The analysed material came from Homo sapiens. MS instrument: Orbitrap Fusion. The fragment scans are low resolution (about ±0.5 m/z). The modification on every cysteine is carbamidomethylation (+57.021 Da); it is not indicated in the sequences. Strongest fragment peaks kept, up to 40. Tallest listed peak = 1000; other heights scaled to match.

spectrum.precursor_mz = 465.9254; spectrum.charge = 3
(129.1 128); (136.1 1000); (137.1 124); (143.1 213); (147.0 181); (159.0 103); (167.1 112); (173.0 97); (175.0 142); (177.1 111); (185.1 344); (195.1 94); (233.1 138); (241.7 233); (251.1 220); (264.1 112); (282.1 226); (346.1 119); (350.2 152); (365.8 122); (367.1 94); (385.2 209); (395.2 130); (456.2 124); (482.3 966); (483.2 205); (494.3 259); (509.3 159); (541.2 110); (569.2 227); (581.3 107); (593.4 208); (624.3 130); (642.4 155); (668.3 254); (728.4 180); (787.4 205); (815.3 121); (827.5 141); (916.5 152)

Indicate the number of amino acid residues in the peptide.
13 amino acid residues.

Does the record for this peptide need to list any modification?
Yes. Modification(s): a heavy SILAC label on R13.

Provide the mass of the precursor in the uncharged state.
From (m/z − 1.00728) × 3 we get 1394.754 Da.

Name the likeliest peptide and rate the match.
1. SSGSHLVFVPSLR[+10.0083] [high, 99%]

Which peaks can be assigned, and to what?
185.1: y1, 385.2: y3, 482.3: y4, 241.7: y4(2+), 581.3: y5, 728.4: y6, 827.5: y7, 175.0: b2, 456.2: b5, 569.2: b6, 668.3: b7, 815.3: b8, 167.1: y1-H2O, 147.0: a2, 483.2: y4 isotope

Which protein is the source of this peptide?
DNA polymerase alpha subunit B (POLA2, Q14181), residues 415 to 427.

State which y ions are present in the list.
y1, y3, y4, y5, y6 and y7.

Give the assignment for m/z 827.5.
Identity of m/z 827.5: y7 - the last 7 residues (VFVPSLR), charge 1+.